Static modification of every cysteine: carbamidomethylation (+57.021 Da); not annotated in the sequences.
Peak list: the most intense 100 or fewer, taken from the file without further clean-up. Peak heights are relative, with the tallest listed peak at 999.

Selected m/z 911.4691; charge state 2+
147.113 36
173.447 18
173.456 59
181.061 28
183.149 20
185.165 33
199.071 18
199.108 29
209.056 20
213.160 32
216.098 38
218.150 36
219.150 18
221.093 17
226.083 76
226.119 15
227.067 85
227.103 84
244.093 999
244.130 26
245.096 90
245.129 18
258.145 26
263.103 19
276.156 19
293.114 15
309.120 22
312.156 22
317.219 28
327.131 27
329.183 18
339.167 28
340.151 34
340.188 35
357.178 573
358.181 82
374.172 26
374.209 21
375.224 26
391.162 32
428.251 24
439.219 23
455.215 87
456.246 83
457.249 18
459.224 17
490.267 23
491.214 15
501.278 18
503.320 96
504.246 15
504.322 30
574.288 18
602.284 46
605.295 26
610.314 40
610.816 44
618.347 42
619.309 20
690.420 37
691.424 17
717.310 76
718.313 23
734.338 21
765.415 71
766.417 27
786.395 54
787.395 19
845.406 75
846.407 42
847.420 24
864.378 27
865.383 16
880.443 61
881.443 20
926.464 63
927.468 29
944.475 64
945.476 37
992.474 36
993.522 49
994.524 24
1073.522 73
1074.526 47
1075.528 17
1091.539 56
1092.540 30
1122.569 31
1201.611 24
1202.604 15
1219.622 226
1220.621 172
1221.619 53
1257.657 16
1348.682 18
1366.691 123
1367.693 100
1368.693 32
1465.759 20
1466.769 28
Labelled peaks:
147.113 y1
185.165 internal LV-28
199.108 internal PE-28
213.160 internal LV
216.098 a2
226.083 b2-18
227.067 b2-17
227.103 internal PE
244.093 b2
244.130 internal DK
245.096 b2 13C
245.129 internal FP
258.145 y2-18
263.103 internal DF
276.156 y2
329.183 a3
339.167 b3-18
340.151 b3-17
340.188 internal PEI
357.178 b3
358.181 b3 13C
374.172 internal FPE
375.224 y3
428.251 a4
439.219 b4-17
455.215 internal PEID
456.246 b4
457.249 b4 13C
490.267 internal FDKV
491.214 internal IDFD
503.320 y4
504.322 y4 13C
602.284 internal PEIDF
610.314 y10^2
610.816 y10^2 13C
618.347 y5
717.310 internal PEIDFD
718.313 internal PEIDFD 13C
765.415 y6
766.417 y6 13C
880.443 y7
881.443 y7 13C
993.522 y8
994.524 y8 13C
1122.569 y9
1201.611 y10-18
1202.604 y10-18 13C
1219.622 y10
1220.621 y10 13C
1221.619 y10 13C2
1348.682 y11-18
1366.691 y11
1367.693 y11 13C
1368.693 y11 13C2
1465.759 y12
1466.769 y12 13C
Best match: DQLVFPEIDFDKVEK
Estimated confidence: very strong, 99%
Theoretical neutral mass: 1820.9196 Da
Measured neutral mass: 1820.924 Da
Order not shown by the fragments: D1-Q2

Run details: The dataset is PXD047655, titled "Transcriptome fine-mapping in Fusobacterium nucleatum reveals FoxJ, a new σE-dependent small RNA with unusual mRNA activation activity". Sample origin: Fusobacterium nucleatum subsp. nucleatum ATCC 23726. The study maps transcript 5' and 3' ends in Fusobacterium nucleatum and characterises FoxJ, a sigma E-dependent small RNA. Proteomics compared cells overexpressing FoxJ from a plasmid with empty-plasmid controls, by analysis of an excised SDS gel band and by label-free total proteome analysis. The sample: strain: ATCC 23726; material: cells; genome: NZ_CP028109.1. Proteolysis was carried out with trypsin. Fragmentation: HCD; instrument: Orbitrap Fusion.